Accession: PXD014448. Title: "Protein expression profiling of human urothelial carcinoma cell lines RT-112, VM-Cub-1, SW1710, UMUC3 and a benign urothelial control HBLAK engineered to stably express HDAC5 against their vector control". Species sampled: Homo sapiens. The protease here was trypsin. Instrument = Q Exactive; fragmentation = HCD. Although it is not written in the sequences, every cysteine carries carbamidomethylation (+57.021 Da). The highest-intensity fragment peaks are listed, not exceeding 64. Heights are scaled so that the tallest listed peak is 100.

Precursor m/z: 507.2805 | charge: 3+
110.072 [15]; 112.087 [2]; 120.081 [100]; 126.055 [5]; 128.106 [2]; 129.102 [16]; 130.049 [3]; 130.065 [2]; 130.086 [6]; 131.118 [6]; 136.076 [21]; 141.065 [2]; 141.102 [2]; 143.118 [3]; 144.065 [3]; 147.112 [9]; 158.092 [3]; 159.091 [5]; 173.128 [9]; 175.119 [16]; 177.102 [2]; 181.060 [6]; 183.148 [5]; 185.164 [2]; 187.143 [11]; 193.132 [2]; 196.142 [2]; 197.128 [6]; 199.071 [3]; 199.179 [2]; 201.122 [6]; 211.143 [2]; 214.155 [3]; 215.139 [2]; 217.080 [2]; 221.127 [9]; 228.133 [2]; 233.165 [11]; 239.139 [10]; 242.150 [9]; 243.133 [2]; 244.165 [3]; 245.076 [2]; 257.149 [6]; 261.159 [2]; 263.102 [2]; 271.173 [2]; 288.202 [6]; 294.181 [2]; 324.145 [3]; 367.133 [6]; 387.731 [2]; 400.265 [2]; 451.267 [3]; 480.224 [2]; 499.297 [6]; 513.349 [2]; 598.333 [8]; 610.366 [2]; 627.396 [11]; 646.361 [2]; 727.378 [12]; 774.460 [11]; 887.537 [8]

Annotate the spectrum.
y1 +K = 147.11 | y2 +P = 244.17 | y3 +R = 400.27 | y4 +L = 513.35 | y5 +N = 627.40 | y6 +F = 774.46 | y6(2+) = 387.73 | y7 +L = 887.54 | b2 +ED = 245.08 | y1-H2O = 129.10 | y1-NH3 = 130.09 | y5-NH3 = 610.37 | a2 = 217.08 | immonium R-NH3 = 112.09 | immonium F = 120.08

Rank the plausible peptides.
EDFLQLFNLRPK, 99%

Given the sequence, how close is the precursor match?
Theoretical m/z = 507.2804, thus error = +0.1 ppm.